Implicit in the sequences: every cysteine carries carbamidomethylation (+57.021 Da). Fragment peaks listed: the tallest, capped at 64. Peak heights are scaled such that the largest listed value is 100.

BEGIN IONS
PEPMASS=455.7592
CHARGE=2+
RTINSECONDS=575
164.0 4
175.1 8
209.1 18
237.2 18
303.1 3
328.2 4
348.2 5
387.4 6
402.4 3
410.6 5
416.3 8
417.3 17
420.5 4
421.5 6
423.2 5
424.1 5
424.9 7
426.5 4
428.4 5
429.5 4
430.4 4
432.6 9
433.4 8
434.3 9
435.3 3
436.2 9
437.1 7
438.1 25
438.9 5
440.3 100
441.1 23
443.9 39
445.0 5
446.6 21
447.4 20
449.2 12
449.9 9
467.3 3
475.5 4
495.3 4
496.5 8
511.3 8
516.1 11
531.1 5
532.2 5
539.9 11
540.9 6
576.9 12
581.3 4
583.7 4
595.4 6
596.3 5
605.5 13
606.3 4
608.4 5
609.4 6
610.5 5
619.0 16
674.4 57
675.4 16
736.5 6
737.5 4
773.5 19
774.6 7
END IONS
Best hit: HVEELKR (probable)
PTMs: none
Formula: C39H67N13O12
Calculated monoisotopic mass: 909.5032 Da
Precursor mass error: +0.7 ppm
Explained intensity: 28%
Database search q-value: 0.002
Species: Staphylococcus aureus
Neutral mass: 909.504 Da
Explained peaks: y1 at 175.1, a2 at 209.1, b2 at 237.2, y2 at 303.1, b3-H2O at 348.2, y3 at 416.3, p-H2O++ at 446.6, b4 at 495.3, b5 at 608.4, y5 at 674.4, y5 isotope at 675.4, b6 at 736.5, y6 at 773.5, y6 isotope at 774.6

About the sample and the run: Biological source: Staphylococcus aureus subsp. aureus str. Newman. The sample: strain: Newman; material: cells; medium: chemically defined medium without methionine; treatment: methionine addition after methionine deprivation; dose: 10 mM methionine; time: 240 min after methionine addition; method: Orbitrap Elite, label-free. Proteins were cut into peptides with trypsin. Note that fragmentation was by CID. Expect fragment mass errors of up to 0.5 m/z.